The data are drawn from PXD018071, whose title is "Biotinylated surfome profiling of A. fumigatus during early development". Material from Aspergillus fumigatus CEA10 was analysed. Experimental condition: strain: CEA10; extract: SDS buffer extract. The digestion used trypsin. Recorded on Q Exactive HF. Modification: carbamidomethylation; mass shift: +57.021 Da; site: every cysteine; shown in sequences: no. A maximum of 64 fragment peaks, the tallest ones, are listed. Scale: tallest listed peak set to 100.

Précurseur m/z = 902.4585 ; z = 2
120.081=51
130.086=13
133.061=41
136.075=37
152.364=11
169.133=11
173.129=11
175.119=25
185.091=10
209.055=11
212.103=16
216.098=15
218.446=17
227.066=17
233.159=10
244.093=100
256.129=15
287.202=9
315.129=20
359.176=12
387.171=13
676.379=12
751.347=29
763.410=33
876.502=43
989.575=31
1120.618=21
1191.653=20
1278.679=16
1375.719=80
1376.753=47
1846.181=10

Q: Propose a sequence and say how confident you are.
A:
1. DQANPSAMILSGSMLLR (0.99)

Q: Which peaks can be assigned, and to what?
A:
ion	m/z
y1	175.119
int PS	185.091
int NP	212.103
a2	216.098
b2-NH3	227.066
b2	244.093
int PSA	256.129
b3	315.129
int PSAM	387.171
y6	676.379
y7	763.410
y8	876.502
y9	989.575
y10	1120.618
y11	1191.653
y12	1278.679

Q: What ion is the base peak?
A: The annotation at m/z 244.093 is b2, which stands for the first 2 residues (DQ), charge 1+.

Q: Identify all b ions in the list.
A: b2 and b3.

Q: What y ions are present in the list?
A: y1, y6, y7, y8, y9, y10, y11 and y12.

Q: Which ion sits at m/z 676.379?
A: The peak at m/z 676.379 is assigned to y6, which represents the last 6 residues (GSMLLR), charge 1+.